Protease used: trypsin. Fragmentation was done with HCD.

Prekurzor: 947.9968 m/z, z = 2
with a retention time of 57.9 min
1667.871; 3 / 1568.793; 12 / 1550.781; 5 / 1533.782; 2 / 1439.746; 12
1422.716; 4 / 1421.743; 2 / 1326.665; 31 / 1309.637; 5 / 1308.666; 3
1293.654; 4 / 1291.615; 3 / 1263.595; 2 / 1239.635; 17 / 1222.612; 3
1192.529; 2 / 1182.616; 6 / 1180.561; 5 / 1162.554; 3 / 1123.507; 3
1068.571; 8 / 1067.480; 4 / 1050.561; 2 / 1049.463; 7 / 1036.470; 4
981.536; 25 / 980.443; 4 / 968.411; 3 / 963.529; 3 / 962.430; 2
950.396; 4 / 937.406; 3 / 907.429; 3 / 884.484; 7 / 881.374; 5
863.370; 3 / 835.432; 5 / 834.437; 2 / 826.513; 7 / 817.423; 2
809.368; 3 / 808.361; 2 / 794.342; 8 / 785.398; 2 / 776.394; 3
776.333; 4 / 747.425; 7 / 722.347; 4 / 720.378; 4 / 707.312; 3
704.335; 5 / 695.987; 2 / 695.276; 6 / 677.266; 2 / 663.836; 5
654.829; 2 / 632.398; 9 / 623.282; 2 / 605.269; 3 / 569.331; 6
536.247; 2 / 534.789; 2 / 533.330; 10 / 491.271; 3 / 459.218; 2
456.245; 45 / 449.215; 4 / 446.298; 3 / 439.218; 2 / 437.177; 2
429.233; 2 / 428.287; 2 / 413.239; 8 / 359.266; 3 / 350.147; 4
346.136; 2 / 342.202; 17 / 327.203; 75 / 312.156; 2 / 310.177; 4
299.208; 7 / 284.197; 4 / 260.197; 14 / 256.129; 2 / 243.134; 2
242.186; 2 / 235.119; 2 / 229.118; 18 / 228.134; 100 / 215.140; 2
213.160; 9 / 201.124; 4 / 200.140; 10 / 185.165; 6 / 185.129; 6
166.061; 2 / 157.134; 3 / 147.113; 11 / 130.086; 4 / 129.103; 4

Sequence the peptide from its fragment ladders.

Precursor m/z 947.9968, charge 2+, neutral mass 1893.979 Da.

We read the y series from the C-terminus, starting from water plus a proton (19.018):
y1 147.113: +128.095 = K
y2 260.197: +113.084 = L/I
y3 359.266: +99.069 = V
y4 446.298: +87.032 = S
y5 533.330: +87.032 = S
y6 632.398: +99.068 = V
y7 747.425: +115.027 = D
y8 884.484: +137.059 = H
y9 981.536: +97.052 = P
y10 1068.571: +87.035 = S
y11 1182.616: +114.045 = N
y12 1239.635: +57.019 = G
y13 1326.665: +87.030 = S
y14 1439.746: +113.081 = L/I
y15 1568.793: +129.047 = E
y16 1667.871: +99.078 = V
Step from the last y ion to MH+: 227.12 = a gap that fits L/I + N, or Q + V (order open)

b ladder as read from the N-terminus, with a proton (1.007) as the base:
b2 228.134: +227.127 = a gap that fits A + R, or L/I + N, or Q + V (order open)
b3 327.203: +99.069 = V
b4 456.245: +129.042 = E
b5 569.331: +113.086 = L/I
b(n) 1263.595: +694.264 = a stretch that the mass alone does not identify

That gives (227.127 Da)VELSGNSPHDVSSVLK; these steps do not settle the rest. L = Leu or Ile.

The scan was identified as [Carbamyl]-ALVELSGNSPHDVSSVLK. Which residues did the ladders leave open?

227.127 Da is [Carbamyl]-AL, whose residues add up to 227.127.
Its calculated mass is 1893.980 Da, and the precursor gives 1893.979.

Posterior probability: 99%
Assignments: {"129.103": "y1-H2O", "130.086": "y1-NH3", "147.113": "y1", "185.165": "LV-CO internal", "200.140": "a2", "201.124": "LS internal", "213.160": "LV internal", "215.140": "EL-CO internal", "228.134": "b2", "229.118": "VE internal", "235.119": "PH internal", "242.186": "y2-H2O", "243.134": "EL internal", "260.197": "y2", "299.208": "a3", "327.203": "b3", "342.202": "LVE internal", "346.136": "SGNS internal", "350.147": "PHD internal", "359.266": "y3", "428.287": "y4-H2O", "429.233": "VELS internal", "437.177": "SPHD internal", "446.298": "y4", "449.215": "PHDV internal", "456.245": "b4", "491.271": "y9 2+", "533.330": "y5", "534.789": "y10 2+", "536.247": "PHDVS internal", "569.331": "b5", "623.282": "PHDVSS internal", "632.398": "y6", "654.829": "y13-H2O 2+", "663.836": "y13 2+", "720.378": "y14 2+", "747.425": "y7", "776.394": "y15-NH3 2+", "834.437": "y16 2+", "884.484": "y8", "963.529": "y9-H2O", "981.536": "y9", "1050.561": "y10-H2O", "1068.571": "y10", "1182.616": "y11", "1222.612": "y12-NH3", "1239.635": "y12", "1263.595": "b12", "1308.666": "y13-H2O", "1309.637": "y13-NH3", "1326.665": "y13", "1421.743": "y14-H2O", "1422.716": "y14-NH3", "1439.746": "y14", "1550.781": "y15-H2O", "1568.793": "y15", "1667.871": "y16"}